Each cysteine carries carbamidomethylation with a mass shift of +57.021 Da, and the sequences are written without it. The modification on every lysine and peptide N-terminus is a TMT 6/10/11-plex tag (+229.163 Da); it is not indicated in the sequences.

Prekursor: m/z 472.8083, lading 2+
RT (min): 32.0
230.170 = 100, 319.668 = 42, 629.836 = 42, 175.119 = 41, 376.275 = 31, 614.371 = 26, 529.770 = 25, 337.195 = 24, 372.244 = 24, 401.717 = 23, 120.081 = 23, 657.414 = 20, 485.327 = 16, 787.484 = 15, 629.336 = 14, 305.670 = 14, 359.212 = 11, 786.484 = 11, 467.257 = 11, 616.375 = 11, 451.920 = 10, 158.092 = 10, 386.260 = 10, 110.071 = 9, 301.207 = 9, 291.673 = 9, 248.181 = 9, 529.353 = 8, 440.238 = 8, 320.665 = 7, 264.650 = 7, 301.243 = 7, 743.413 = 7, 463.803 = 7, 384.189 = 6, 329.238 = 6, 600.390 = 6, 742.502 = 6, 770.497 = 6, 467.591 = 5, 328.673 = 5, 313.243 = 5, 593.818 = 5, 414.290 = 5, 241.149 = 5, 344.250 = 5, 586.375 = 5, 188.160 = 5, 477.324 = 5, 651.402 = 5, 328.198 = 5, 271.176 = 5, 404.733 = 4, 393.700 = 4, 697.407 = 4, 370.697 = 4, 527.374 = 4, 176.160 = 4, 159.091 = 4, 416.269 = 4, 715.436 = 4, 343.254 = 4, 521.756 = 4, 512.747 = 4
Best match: VSLAGLR
P(correct): 98%
Alternative assignments: none
Modified residues: only the fixed ones | Theoretical neutral mass: 943.6018 Da | Intensity explained: 31% | Measured neutral mass: 943.602 Da
Peak assignments: y(1)-NH3 at 158.09 | y(1) at 175.12 | tag ion at 230.17 | y(2)-NH3 at 271.18 | a(1) at 301.24 | y(3)-NH3 at 328.20 | b(1) at 329.24 | b(2) at 416.27 | prec-H2O++ at 463.80 | b(3) at 529.35 | b(4) at 600.39 | y(6) at 616.38 | b(5) at 657.41 | a(6) at 742.50 | b(6) at 770.50

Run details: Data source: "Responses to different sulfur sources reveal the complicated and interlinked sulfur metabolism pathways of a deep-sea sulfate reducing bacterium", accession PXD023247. The origin of the sample is Oceanidesulfovibrio marinus. The sample: run type: fraction series; strain: CS1; material: cells. Protease: trypsin. Data were collected with HCD fragmentation on Q Exactive Plus.